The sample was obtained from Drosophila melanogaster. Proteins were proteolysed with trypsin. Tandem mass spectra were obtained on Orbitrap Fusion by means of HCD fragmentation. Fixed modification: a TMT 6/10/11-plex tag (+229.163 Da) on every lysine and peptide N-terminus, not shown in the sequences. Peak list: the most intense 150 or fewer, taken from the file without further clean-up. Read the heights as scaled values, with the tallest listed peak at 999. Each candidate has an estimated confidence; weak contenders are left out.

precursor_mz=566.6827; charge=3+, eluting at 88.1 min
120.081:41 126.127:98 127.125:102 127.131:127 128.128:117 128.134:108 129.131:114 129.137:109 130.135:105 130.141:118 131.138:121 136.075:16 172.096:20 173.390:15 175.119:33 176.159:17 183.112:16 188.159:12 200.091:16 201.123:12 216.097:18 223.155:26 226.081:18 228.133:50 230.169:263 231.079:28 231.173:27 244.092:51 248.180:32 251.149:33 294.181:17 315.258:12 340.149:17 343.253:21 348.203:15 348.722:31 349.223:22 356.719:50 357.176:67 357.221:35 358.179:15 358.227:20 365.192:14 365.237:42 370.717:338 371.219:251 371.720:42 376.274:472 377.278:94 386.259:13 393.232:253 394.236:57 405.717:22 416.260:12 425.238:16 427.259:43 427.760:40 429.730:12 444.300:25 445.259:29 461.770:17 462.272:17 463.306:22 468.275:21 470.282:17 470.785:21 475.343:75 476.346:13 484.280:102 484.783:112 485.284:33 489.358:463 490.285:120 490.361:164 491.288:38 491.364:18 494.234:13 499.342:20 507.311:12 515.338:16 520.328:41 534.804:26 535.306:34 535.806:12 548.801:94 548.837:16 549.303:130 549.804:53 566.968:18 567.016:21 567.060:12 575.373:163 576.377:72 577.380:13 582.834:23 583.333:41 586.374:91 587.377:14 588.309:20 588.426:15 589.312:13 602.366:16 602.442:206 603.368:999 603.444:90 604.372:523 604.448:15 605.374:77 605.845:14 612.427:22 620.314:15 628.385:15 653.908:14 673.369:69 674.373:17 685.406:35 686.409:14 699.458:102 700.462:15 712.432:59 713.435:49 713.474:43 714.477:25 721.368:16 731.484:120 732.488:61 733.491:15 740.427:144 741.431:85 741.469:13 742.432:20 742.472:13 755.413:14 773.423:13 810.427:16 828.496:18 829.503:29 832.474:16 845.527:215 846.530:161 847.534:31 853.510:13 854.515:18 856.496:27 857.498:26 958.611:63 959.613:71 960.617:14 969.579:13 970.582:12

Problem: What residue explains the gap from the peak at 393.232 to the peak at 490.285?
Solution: The residue matching the gap of 97.053 is proline (P), residue mass 97.053.

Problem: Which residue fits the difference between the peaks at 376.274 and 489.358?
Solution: The spacing comes out at 113.084. That corresponds to leucine or isoleucine (L/I), residue mass 113.084.

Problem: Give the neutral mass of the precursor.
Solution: That works out to 1697.026 Da: (m/z − 1.00728) × 3.

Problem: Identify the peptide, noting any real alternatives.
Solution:
- YPLHLNEIIK	confident

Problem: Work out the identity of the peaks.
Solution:
126.127  reporter ion
127.125  reporter ion
127.131  reporter ion
128.128  reporter ion
128.134  reporter ion
129.131  reporter ion
129.137  reporter ion
130.135  reporter ion
130.141  reporter ion
131.138  reporter ion
136.075  immonium Y
216.097  NE-28 internal
223.155  LH-28 internal
226.081  NE-18 internal
228.133  LN internal
230.169  tag ion
231.173  tag ion iso1
244.092  NE internal
251.149  LH internal
348.203  PLH internal
357.176  LNE internal
358.179  LNE internal iso1
365.192  HLN internal
365.237  a1
370.717  b4(2+)
371.219  b4(2+) iso1
371.720  b4(2+) iso2
376.274  y1
377.278  y1 iso1
393.232  b1
394.236  b1 iso1
427.259  b5(2+)
427.760  b5(2+) iso1
484.280  b6(2+)
484.783  b6(2+) iso1
485.284  b6(2+) iso2
489.358  y2
490.285  b2
490.361  y2 iso1
491.288  b2 iso1
491.364  y2 iso2
494.234  HLNE internal
548.801  b7(2+)
575.373  a3
576.377  a3 iso1
577.380  a3 iso2
602.442  y3
603.368  b3
603.444  y3 iso1
604.372  b3 iso1
604.448  y3 iso2
605.374  b3 iso2
712.432  a4
713.435  a4 iso1
713.474  y4-18
714.477  y4-18 iso1
731.484  y4
732.488  y4 iso1
733.491  y4 iso2
740.427  b4
741.431  b4 iso1
742.432  b4 iso2
828.496  y5-17
845.527  y5
846.530  y5 iso1
847.534  y5 iso2
853.510  b5
958.611  y6
959.613  y6 iso1
960.617  y6 iso2

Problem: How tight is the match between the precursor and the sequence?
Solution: Error in ppm: -1.1 (calculated m/z 566.6833).